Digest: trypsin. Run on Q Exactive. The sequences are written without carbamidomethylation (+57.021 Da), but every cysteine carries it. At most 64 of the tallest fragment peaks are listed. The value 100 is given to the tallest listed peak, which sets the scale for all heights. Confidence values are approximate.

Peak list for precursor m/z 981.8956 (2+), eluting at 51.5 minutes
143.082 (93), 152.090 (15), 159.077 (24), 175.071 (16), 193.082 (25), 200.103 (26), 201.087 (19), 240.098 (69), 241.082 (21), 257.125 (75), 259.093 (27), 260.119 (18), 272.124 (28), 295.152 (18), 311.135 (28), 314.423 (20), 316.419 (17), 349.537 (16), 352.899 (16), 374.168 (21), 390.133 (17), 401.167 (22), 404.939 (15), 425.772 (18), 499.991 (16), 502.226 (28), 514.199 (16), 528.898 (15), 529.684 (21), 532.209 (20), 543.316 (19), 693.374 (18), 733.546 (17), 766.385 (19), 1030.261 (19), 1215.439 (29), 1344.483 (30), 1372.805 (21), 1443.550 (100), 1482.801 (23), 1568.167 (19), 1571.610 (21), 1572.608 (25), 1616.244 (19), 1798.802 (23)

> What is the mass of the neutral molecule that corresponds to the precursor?
The expression (m/z − 1.00728) × 2 evaluates to 1961.777 Da.

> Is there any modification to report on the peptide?
Modifications to report: none.

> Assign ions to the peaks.
193.08	y2
143.08	b2
272.12	b3
401.17	b4
532.21	b5
1215.44	b11
1344.48	b12
1443.55	b13
1571.61	b14
175.07	y2-H2O
374.17	y4-H2O
502.23	y5-H2O
514.20	b5-H2O
390.13	int. EEM
1572.61	b14+i

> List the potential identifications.
1. AAEEMMNDAHDEVQQASS: firm, 99%

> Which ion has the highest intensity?
At m/z 1443.550: b13, corresponding to the first 13 residues (AAEEMMNDAHDEV), charge 1+.